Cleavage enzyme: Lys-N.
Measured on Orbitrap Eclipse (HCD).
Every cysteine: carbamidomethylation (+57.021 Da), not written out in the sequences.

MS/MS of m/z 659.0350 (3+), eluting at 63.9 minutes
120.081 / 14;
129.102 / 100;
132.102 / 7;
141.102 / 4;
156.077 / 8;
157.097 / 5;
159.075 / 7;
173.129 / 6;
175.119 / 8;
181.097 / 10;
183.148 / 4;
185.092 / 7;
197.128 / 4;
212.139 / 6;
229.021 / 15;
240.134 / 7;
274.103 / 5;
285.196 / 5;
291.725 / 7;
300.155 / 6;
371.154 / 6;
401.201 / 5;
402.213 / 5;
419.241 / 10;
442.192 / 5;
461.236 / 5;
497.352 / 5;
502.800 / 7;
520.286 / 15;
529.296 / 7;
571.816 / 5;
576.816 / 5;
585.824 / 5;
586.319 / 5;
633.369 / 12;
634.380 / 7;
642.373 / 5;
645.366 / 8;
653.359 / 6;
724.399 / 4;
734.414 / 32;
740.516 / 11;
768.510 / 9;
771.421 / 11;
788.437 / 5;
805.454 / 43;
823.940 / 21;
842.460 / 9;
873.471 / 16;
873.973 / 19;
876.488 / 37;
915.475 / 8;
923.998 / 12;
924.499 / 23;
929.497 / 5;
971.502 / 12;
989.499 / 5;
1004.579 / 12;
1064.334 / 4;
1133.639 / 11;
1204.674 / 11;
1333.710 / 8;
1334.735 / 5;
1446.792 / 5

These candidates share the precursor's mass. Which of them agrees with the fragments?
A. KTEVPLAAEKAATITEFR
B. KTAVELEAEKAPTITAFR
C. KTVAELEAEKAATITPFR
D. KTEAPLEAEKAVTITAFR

Option C, KTVAELEAEKAATITPFR.

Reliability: 99%
Annotation: imm(F) at 120.081; y1 at 175.119; b2-H2O at 212.139; int VAE at 300.155; int TVAE at 401.201; y3-NH3 at 402.213; y3 at 419.241; y9(2+) at 502.800; y4 at 520.286; b5 at 529.296; b11-H2O(2+) at 576.816; b11(2+) at 585.824; y5 at 633.369; b6 at 642.373; prec-NH3(3+) at 653.359; y6 at 734.414; b7 at 771.421; y7 at 805.454; y15(2+) at 823.940; b8 at 842.460; y16(2+) at 873.471; y16(2+) M+1 at 873.973; y8 at 876.488; y17-NH3(2+) at 915.475; y17(2+) at 923.998; y17(2+) M+1 at 924.499; b9 at 971.502; y9 at 1004.579; y10 at 1133.639; y11 at 1204.674; y12 at 1333.710; y13 at 1446.792